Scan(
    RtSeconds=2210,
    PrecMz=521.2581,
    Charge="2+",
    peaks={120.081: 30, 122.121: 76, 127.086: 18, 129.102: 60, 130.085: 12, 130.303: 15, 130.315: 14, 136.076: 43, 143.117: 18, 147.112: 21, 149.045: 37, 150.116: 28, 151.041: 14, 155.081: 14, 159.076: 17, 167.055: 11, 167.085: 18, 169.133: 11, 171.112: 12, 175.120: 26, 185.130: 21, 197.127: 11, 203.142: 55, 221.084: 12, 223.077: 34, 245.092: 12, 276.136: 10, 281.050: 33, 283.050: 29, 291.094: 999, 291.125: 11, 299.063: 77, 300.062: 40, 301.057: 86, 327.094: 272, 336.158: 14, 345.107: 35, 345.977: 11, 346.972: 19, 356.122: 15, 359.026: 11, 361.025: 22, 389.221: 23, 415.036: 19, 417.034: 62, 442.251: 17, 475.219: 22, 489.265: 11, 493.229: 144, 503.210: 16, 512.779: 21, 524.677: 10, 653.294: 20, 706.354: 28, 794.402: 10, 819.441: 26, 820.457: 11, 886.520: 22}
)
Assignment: M(+15.99)KLPGYLM(+15.99)G - good, 90%
Formula: C46H76N10O13S2 | Mass error: -1.8 ppm | Explained intensity: 8% | Source protein: Oligosaccharyltransferase complex subunit OSTC (OSTC, Q9NRP0) | Position in protein: 141-149 | Neutral mass: 1040.502 Da
Peak labels: 223.077: y2; 336.158: y3; 653.294: y6; 276.136: b2; 389.221: b3; 706.354: b6; 819.441: b7; 159.076: y2-CH4SO; 136.076: immonium Y

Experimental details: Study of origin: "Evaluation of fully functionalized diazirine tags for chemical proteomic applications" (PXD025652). Organism(s): Homo sapiens. Protease: trypsin. Measured on Orbitrap Fusion Lumos (HCD).